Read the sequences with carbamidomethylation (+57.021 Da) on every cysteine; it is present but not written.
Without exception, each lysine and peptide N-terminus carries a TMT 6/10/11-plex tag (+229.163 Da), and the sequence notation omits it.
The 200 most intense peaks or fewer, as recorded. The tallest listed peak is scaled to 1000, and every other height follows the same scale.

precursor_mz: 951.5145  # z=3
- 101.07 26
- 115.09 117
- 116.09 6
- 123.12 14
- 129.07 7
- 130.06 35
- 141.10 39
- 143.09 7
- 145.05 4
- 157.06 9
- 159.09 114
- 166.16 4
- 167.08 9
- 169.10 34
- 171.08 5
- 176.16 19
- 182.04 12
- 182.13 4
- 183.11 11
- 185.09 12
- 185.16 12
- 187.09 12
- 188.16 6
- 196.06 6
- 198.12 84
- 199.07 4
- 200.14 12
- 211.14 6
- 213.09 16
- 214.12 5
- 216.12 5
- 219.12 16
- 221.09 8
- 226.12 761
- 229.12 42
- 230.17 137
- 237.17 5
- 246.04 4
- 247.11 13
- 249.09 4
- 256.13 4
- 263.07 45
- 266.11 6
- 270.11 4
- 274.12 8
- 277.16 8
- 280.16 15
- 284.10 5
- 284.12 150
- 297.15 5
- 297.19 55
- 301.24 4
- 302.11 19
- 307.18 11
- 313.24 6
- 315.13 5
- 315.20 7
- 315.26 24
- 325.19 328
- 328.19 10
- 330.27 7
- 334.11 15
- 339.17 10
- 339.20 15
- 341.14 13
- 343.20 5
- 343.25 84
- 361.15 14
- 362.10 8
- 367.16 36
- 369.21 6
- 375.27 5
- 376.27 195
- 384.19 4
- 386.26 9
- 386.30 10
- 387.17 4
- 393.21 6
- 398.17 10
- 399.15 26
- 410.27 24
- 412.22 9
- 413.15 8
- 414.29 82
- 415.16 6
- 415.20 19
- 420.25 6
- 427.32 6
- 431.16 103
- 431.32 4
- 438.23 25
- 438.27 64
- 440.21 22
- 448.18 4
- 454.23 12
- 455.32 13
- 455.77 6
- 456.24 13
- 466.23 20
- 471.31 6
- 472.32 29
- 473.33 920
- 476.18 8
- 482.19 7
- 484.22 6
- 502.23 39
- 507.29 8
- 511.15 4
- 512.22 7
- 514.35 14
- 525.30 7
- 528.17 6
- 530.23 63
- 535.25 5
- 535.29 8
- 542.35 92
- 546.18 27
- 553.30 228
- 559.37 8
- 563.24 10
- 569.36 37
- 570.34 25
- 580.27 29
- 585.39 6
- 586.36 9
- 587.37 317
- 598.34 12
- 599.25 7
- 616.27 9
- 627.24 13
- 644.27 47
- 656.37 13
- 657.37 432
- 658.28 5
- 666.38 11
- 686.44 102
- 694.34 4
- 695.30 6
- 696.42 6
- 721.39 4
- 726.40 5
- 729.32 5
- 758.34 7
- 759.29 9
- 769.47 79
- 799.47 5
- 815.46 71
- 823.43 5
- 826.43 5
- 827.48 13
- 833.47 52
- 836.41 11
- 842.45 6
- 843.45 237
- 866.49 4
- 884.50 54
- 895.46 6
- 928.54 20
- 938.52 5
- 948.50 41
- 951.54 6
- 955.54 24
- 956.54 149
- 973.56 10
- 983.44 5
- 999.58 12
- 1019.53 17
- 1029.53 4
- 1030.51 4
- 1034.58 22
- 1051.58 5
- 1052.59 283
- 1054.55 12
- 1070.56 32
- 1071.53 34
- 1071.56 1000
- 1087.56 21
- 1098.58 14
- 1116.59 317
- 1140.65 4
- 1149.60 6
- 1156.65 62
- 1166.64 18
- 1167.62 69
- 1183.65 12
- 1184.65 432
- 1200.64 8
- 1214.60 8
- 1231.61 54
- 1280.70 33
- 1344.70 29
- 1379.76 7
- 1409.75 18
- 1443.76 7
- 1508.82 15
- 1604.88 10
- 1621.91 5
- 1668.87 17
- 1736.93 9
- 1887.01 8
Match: LAQDWLDIPQVLDPADM(ox)VNPK
Probability: 0.99
PTMs: oxidation on M17; Chemical formula: C123[13C]8H208N28[15N]2O38S; Precursor error: +0.7 ppm; Bond coverage: 19 of 20; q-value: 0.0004; Protein match: Calponin-homology (CH) domain-containing protein (NEMVEDRAFT_v1g239614, A7RNL3); Precursor neutral mass: 2851.522 Da; Residues whose order the peaks leave open: P9-Q10
Fragment matches:
101.07,immonium Q
141.10,internal PA-CO
159.09,immonium W
169.10,internal PA
185.09,internal DP-CO
198.12,internal PQ-CO
211.14,internal IP
213.09,internal DP
214.12,internal VN
219.12,internal M(ox)V-CO
226.12,internal PQ
229.12,internal LD
230.17,cleaved tag
237.17,y2++
247.11,internal M(ox)V
263.07,internal DM(ox)
274.12,internal DW-CO
284.12,internal DPA
302.11,internal DW
315.13,internal AQD
315.26,a1
325.19,internal PQV
328.19,internal VLD
334.11,internal ADM(ox)
339.20,internal IPQ
343.25,b1
361.15,internal M(ox)VN
376.27,y1
386.30,a2
399.15,internal DPAD
414.29,b2
415.20,internal DWL
431.16,internal PADM(ox)
438.27,internal IPQV
454.23,internal DIPQ
455.32,y2-H2O
456.24,internal QVLD
473.33,y2
476.18,internal DM(ox)VN
514.35,a3
530.23,internal DWLD
542.35,b3
553.30,internal PQVLD
569.36,y3-H2O
570.34,y3-NH3
587.37,y3
644.27,internal PADM(ox)VN
657.37,b4
686.44,y4
769.47,y5-CH4SO
815.46,a5
826.43,b5-NH3
833.47,y5
843.45,b5
884.50,y6-CH4SO
928.54,a6
938.52,b6-H2O
948.50,y6
955.54,y7-CH4SO
956.54,b6
1019.53,y7
1052.59,y8-CH4SO
1054.55,b7-NH3
1071.56,b7
1098.58,y17++
1116.59,y8
1156.65,a8
1166.64,b8-H2O
1167.62,b8-NH3
1184.65,b8
1214.60,y9-NH3
1231.61,y9
1280.70,y10-CH4SO
1344.70,y10
1379.76,y11-CH4SO
1409.75,b10
1443.76,y11
1508.82,b11
1604.88,b12-NH3
1621.91,b12
1668.87,y13
1736.93,b13
1887.01,b15-H2O

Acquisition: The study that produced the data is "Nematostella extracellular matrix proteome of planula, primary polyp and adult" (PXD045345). Organism(s): Nematostella vectensis. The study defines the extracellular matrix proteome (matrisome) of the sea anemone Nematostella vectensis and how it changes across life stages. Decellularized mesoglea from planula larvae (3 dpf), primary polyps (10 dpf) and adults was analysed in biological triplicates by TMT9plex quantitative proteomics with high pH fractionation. Experimental condition: material: decellularized mesoglea (extracellular matrix). Protease: trypsin. Measured on Q Exactive.